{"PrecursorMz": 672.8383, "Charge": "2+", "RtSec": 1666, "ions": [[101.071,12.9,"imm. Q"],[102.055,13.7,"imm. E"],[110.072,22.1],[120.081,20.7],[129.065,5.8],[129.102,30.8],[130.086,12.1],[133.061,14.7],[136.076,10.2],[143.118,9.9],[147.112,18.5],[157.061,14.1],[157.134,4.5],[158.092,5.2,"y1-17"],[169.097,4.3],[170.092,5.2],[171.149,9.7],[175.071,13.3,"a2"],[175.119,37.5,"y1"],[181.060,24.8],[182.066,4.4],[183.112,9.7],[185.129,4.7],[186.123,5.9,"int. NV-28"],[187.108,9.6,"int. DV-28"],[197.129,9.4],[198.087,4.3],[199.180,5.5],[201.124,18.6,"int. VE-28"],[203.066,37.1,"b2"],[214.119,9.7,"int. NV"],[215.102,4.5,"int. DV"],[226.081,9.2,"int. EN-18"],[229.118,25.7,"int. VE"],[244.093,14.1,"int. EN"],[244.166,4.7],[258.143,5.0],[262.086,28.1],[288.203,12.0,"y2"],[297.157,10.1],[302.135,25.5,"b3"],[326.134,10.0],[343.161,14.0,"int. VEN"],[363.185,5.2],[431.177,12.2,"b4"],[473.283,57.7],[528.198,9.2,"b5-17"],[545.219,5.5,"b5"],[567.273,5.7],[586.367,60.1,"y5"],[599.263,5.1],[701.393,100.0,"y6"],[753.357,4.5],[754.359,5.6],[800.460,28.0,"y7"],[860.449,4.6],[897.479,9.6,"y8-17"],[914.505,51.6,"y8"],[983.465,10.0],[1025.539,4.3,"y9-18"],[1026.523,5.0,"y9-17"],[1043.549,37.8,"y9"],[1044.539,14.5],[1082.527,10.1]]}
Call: SDVENVDVAQLR
Probability: 99%
Modified residues: none
Calculated mass: 1343.6681 Da
Precursor error: -4.5 ppm
Matched intensity: 58%
Bonds covered: 8 of 11
Neutral mass: 1343.662 Da
Residues whose order the peaks leave open: S1-D2, V8-Q10

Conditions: The protease here was trypsin. Instrument of acquisition: Q Exactive.